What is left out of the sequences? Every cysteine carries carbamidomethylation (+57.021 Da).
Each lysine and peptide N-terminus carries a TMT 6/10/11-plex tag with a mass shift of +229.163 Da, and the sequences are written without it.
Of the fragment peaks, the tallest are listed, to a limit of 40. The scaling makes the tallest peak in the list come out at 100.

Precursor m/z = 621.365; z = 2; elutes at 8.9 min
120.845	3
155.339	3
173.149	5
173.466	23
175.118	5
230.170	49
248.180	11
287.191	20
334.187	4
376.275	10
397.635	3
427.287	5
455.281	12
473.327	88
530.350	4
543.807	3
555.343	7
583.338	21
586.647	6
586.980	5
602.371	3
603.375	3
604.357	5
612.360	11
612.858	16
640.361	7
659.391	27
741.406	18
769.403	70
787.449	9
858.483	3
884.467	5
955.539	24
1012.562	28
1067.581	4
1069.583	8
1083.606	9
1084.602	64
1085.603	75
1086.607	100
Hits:
#1 GPAQGEPK, confident
Elemental formula: C49[13C]8H94N12[15N]2O16
Monoisotopic mass: 1240.7181 Da
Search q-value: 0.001
Protein's organism: Chaetomium thermophilum
Order not fixed by the main ion series: none
Peak assignments: 230.170 = tag ion; 287.191 = b1; 376.275 = y1; 427.287 = a3; 455.281 = b3; 473.327 = y2; 555.343 = a4; 583.338 = b4; 602.371 = y3; 612.360 = p-H2O++; 612.858 = p-H2O++ M+1; 640.361 = b5; 659.391 = y4; 741.406 = a6; 769.403 = b6; 787.449 = y5; 858.483 = y6; 955.539 = y7

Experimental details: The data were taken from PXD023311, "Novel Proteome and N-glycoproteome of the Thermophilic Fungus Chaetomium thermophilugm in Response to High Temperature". The sample material stems from Thermochaetoides thermophila. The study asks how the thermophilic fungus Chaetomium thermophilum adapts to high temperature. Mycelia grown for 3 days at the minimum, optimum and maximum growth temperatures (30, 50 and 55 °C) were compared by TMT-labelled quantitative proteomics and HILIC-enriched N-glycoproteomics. Conditions of this sample: strain: CGMCC 3.17990; material: mycelium; medium: CCM medium; time: 3 days growth; temperature: 30, 50 and 55 °C mixed in one TMT set; fraction: 13. Cleaved with trypsin. Precursors were fragmented using HCD; instrument: Q Exactive Plus.